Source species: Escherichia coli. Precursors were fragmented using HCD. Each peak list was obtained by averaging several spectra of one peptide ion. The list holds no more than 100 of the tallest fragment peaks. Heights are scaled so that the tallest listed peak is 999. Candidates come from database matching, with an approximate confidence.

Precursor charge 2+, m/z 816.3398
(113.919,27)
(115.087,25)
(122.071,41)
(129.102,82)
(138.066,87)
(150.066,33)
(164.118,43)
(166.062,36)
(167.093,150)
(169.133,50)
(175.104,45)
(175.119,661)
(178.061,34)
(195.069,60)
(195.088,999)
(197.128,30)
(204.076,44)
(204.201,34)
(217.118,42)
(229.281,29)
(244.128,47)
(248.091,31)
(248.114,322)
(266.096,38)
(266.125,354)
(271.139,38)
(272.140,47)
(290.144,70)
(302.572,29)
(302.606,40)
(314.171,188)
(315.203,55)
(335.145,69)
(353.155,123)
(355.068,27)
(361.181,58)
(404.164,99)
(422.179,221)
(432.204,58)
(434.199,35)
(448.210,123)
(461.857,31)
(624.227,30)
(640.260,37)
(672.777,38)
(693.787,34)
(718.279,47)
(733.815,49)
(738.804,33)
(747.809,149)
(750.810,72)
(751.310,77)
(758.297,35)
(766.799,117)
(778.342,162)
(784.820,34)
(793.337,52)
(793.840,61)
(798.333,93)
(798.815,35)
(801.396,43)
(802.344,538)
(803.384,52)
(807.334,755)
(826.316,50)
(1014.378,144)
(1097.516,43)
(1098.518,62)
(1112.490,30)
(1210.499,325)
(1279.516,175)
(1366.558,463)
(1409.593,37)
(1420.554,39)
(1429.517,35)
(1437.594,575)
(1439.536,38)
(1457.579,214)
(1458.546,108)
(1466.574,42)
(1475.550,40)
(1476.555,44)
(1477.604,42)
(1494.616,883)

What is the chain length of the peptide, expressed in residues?
The peptide has 17 residues.

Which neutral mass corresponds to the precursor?
M = (m/z − 1.00728) × 2 = 1630.665 Da.

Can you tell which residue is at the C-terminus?
Arginine, R.

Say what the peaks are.
175.119 (y1+); 290.144 (y2+); 361.181 (y3+); 448.210 (y4+); 1279.516 (y13+); 640.260 (y13++); 1366.558 (y14+); 1437.594 (y15+); 1494.616 (y16+); 747.809 (y16++); 195.088 (b2+); 266.125 (b3+); 353.155 (b4+); 1457.579 (b16+); 272.140 (y2-H2O+); 1420.554 (y15-NH3+); 1477.604 (y16-NH3+); 738.804 (y16-H2O++); 248.114 (b3-H2O+); 335.145 (b4-H2O+); 1439.536 (b16-H2O+); 167.093 (a2+); 807.334 (precursor-H2O++); 169.133 (int PV-CO); 197.128 (int PV); 244.128 (int GVS)

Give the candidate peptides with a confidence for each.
{"HGASCPVGM(ox)GVSC(-h2o)SADR": "very strong"}

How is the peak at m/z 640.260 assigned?
m/z 640.260 is due to y13++, that is, the last 13 residues (CPVGMGVSCSADR), charge 2+.

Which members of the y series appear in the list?
y1, y2, y3, y4, y13, y14, y15 and y16.